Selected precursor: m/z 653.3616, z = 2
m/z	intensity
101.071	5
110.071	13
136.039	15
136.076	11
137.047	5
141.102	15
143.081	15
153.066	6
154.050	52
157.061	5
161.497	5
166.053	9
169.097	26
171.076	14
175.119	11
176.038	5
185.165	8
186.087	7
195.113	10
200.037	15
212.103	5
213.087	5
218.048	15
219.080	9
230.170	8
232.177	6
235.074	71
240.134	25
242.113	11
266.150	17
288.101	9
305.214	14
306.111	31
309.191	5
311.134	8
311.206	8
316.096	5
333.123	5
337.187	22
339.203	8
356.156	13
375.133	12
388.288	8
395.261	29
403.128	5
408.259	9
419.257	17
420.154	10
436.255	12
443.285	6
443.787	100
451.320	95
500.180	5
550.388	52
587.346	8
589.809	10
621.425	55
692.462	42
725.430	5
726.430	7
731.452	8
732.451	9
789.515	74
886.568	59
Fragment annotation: 451.320: y1 | 550.388: y2 | 621.425: y3 | 692.462: y4 | 789.515: y5 | 395.261: y5++ | 886.568: y6 | 443.787: y6++ | 235.074: b2 | 306.111: b3 | 420.154: b4 | 171.076: b2-CH4SO | 242.113: b3-CH4SO | 288.101: b3-H2O | 356.156: b4-CH4SO | 403.128: b4-NH3 | 500.180: b5-NH3 | 141.102: internal PA-CO | 143.081: internal AA | 169.097: internal PA | 186.087: internal AN | 195.113: internal PP | 212.103: internal NP | 219.080: internal M[Oxidation]A | 240.134: internal PAA | 266.150: internal PPA | 333.123: internal M[Oxidation]AN | 337.187: internal PPAA | 339.203: internal PAAV | 436.255: internal PPAAV | 305.214: intact tag
Peptide candidates:
1. SM[Oxidation]ANPPAAVK[TMTpro]: very high, 99%
Calculated monoisotopic mass: 1304.7083 Da
Precursor error: +0.3 ppm
Matched intensity: 73%
Bond coverage: 8 of 9
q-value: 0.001
Species: Homo sapiens
Stretches of unproven order: S1-M2

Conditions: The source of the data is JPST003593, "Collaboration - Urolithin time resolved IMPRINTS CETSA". Sampled organism(s): Homo sapiens. HEK293 cells treated, heat-challenged (IMPRINTS-CETSA), soluble proteins digested, TMT16-labelled, pooled and fractionated offline; fractions analysed by LC-MS/MS on a Q Exactive. Sample conditions: strain: HEK293; material: cells; fraction: 2. The digesting enzyme was trypsin. Recorded with HCD fragmentation (instrument: Q Exactive).